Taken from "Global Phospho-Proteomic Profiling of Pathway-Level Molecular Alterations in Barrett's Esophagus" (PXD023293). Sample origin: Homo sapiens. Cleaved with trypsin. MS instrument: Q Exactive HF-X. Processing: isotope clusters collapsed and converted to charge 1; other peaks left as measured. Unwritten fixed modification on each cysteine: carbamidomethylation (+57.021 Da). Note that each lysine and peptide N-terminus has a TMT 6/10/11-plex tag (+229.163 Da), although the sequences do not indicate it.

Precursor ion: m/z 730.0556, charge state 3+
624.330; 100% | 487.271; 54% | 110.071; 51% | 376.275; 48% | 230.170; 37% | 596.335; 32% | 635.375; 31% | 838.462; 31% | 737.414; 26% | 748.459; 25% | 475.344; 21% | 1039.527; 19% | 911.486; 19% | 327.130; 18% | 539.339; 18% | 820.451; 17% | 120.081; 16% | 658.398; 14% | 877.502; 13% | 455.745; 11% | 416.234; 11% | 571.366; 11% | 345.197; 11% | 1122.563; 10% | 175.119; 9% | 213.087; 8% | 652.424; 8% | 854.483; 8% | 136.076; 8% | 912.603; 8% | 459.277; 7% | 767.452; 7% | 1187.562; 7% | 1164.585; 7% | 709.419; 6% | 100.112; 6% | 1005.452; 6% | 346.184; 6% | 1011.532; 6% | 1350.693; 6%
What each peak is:
376.275: y1
475.344: y2
635.375: y3
748.459: y4
877.502: y5
1350.693: y9
345.197: b1
416.234: b2
487.271: b3
624.330: b4
737.414: b5
838.462: b6
1164.585: b9
820.451: b6-H2O
459.277: a3
596.335: a4
709.419: a5
213.087: int(PD)
327.130: int(PDN)
110.071: imm(H)
120.081: imm(F)
230.170: intact tag
Best hit: DAAHITPDNFELCVK
Posterior probability: 0.99
Close rivals: none
Precursor error: +2.3 ppm
Matched intensity: 76%
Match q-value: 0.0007
Taxon: Homo sapiens
Observed mass: 2187.145 Da
Residues the ladder does not order: P7-N9